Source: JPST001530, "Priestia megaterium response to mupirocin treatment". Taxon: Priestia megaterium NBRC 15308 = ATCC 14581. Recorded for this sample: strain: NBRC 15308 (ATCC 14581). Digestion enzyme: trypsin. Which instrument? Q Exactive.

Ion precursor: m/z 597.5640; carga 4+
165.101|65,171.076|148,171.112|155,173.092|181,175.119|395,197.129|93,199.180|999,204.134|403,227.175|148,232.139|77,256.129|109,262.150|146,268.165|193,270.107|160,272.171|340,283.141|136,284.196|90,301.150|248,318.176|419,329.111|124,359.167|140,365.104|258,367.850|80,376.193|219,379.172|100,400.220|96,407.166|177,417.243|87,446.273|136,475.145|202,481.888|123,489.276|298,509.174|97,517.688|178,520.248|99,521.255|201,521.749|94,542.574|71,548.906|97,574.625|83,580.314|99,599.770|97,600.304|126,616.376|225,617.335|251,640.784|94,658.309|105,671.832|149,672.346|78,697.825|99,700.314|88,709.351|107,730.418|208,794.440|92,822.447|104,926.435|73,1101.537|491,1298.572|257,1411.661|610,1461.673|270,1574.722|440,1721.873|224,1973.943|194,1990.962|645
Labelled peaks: 204.134 (y2 +GK), 318.176 (y3 +N), 417.243 (y4 +V), 580.314 (y5 +Y), 794.440 (y7 +TL), 671.832 (y11++), 1721.873 (y14 +HIE), 574.625 (y14+++), 1990.962 (y17 +PGD), 227.175 (b2 +II), 284.196 (b3 +G), 301.150 (y3-NH3), 400.220 (y4-NH3), 1973.943 (y17-NH3), 199.180 (a2), 268.165 (internal GLP), 270.107 (internal PGD), 407.166 (internal PGDH), 520.248 (internal PGDHI)
Putative peptide: IIGLPGDHIEYRNDTLYVNGK (secure)
Modifications: none; Formula: C107H167N29O33; Calculated mass: 2386.2281 Da